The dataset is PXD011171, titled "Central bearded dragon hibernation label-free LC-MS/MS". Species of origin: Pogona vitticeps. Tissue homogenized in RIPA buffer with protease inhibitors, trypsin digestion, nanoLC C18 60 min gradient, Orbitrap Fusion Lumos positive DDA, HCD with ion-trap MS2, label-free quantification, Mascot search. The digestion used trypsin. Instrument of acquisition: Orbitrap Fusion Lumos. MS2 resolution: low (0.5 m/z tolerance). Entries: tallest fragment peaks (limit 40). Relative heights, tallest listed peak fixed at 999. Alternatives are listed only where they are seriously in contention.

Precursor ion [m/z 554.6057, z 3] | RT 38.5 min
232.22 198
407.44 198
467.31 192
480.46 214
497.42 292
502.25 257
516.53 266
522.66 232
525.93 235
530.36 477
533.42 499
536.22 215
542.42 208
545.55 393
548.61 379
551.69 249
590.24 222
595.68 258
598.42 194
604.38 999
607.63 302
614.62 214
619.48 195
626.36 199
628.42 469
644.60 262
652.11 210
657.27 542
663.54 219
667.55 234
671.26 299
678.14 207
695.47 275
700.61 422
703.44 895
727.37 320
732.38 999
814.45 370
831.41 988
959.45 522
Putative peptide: NSRNMEVQVAQETR (99%)
Mods: none
Molecular formula: C65H112N24O25S
Precursor mass error: +0.1 ppm
Matched intensity: 42%
Protein: C-Jun-amino-terminal kinase-interacting protein 3 isoform X1 (MAPK8IP3, A0ABM5F047)
Protein positions: 321-334
Neutral mass: 1660.795 Da
Fragment annotation: 407.44 b7-H2O²⁺ or y7-H2O²⁺; 480.46 b8²⁺; 533.42 y4; 548.61 prec-H2O³⁺; 595.68 y10²⁺; 604.38 y5; 703.44 y6; 732.38 b6; 831.41 b7 or y7; 959.45 b8